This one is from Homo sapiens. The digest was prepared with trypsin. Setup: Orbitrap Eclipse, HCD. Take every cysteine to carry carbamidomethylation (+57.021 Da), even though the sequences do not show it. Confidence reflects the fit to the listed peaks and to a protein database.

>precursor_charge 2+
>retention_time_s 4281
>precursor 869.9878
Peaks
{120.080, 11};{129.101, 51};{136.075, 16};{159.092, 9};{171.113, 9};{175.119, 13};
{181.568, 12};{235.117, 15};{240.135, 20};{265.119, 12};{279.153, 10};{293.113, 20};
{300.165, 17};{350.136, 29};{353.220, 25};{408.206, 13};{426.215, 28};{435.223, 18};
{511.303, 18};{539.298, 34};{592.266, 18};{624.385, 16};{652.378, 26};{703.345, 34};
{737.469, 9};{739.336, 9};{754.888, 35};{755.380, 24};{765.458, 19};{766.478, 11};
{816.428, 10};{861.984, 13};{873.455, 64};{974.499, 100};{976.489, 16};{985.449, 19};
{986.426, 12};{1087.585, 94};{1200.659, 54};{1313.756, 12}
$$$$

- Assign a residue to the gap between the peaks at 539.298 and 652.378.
  The spacing of 113.080 matches leucine or isoleucine (L/I), whose residue mass is 113.084.

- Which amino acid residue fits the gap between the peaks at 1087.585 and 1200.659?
  That is a gap of 113.074, so it matches leucine or isoleucine (L/I) (residue mass 113.084).

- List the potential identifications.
  - [-17.0265]-QKWLLLTGISAQQNR | 0.99

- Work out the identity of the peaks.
  y1 +R	175.119
y6	703.345
y7 +I	816.428
y8 +G	873.455
y9 +T	974.499
y10 +L	1087.585
y11 +L	1200.659
y12 +L	1313.756
b2 +[-17.0265]-QK	240.135
b3 +W	426.215
b4 +L	539.298
b5 +L	652.378
b6 +L	765.458
b3-18	408.206
a4	511.303
a5	624.385
a6	737.469
int(GI)	171.113
immonium W	159.092